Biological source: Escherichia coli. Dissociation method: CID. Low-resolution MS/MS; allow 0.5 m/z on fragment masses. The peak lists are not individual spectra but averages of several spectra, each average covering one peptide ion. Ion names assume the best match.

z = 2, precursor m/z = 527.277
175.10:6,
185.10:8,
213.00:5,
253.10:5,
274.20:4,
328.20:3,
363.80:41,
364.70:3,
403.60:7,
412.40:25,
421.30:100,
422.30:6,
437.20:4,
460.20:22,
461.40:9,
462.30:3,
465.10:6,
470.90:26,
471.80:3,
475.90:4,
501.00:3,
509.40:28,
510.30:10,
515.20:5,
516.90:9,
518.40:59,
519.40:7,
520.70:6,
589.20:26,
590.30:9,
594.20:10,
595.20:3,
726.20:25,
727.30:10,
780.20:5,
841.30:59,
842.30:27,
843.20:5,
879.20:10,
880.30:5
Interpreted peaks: [(175.10, "y1+ +R"), (274.20, "y2+ +V"), (460.20, "y3+ +W"), (589.20, "y4+ +E"), (726.20, "y5+ +H"), (363.80, "y5++"), (841.30, "y6+ +D"), (421.30, "y6++"), (470.90, "y7++ +V"), (213.00, "b2+ +LV"), (328.20, "b3+ +D"), (465.10, "b4+ +H"), (594.20, "b5+ +E"), (780.20, "b6+ +W"), (879.20, "b7+ +V"), (185.10, "a2+"), (437.20, "a4+"), (518.40, "p-H2O++"), (461.40, "y3+ iso1"), (590.30, "y4+ iso1"), (595.20, "b5+ iso1"), (727.30, "y5+ iso1"), (842.30, "y6+ iso1"), (880.30, "b7+ iso1")]
Hits:
#1 LVDHEWVR (99%)
Formula: C48H72N14O13 | Intensity explained: 79% | Bond coverage: 7 of 7 | Protein: Aerobic glycerol-3-phosphate dehydrogenase (glpD, P13035) | Location: 454-461 | Stretches of unproven order: none